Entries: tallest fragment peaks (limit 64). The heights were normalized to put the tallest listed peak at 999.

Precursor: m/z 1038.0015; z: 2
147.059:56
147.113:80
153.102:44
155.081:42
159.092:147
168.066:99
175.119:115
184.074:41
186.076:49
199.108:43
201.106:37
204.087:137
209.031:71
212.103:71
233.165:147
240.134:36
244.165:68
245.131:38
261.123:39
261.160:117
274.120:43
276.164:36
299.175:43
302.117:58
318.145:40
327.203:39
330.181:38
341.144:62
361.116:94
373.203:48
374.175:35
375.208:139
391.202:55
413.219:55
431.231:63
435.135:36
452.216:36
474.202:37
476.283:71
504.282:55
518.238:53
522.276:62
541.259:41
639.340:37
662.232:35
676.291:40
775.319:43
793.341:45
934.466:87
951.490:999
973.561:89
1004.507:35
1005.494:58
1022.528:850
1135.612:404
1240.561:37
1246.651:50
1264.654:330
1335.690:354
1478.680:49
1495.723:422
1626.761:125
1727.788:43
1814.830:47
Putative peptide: LFSTMC(cam)AEIAPNTYSLTR
Match confidence: very high
Chemical formula: C90H143N23O29S2
Theoretical neutral mass: 2073.9863 Da
Precursor error: +1.0 ppm
Matched intensity: 67%
Species: Trichuris suis
Neutral mass: 2073.988 Da
Residues whose order the peaks leave open: L1-F2, S3-T4, P11-T13, S15-L16
Annotation:
147.059:56 <n/a>
147.113:80 <n/a>
153.102:44 <n/a>
155.081:42 <n/a>
159.092:147 <n/a>
168.066:99 <n/a>
175.119:115 <y1>
184.074:41 <n/a>
186.076:49 <n/a>
199.108:43 <n/a>
201.106:37 <n/a>
204.087:137 <n/a>
209.031:71 <n/a>
212.103:71 <internal PN>
233.165:147 <a2>
240.134:36 <n/a>
244.165:68 <n/a>
245.131:38 <n/a>
261.123:39 <n/a>
261.160:117 <b2>
274.120:43 <n/a>
276.164:36 <y2>
299.175:43 <n/a>
302.117:58 <n/a>
318.145:40 <n/a>
327.203:39 <n/a>
330.181:38 <b3-H2O>
341.144:62 <n/a>
361.116:94 <internal C(cam)AE>
373.203:48 <n/a>
374.175:35 <n/a>
375.208:139 <n/a>
391.202:55 <n/a>
413.219:55 <n/a>
431.231:63 <b4-H2O>
435.135:36 <n/a>
452.216:36 <n/a>
474.202:37 <internal C(cam)AEI>
476.283:71 <y4>
504.282:55 <n/a>
518.238:53 <n/a>
522.276:62 <n/a>
541.259:41 <n/a>
639.340:37 <y5>
662.232:35 <n/a>
676.291:40 <n/a>
775.319:43 <n/a>
793.341:45 <b7-H2O>
934.466:87 <y8-NH3>
951.490:999 <y8>
973.561:89 <n/a>
1004.507:35 <y9-H2O>
1005.494:58 <y9-NH3>
1022.528:850 <y9>
1135.612:404 <y10>
1240.561:37 <n/a>
1246.651:50 <y11-H2O>
1264.654:330 <y11>
1335.690:354 <y12>
1478.680:49 <n/a>
1495.723:422 <y13>
1626.761:125 <y14>
1727.788:43 <n/a>
1814.830:47 <y16>

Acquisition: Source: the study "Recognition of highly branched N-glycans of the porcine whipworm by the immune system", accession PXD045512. In terms of species, the sample is from Trichuris suis. Protein cleavage by trypsin. Measured on Q Exactive.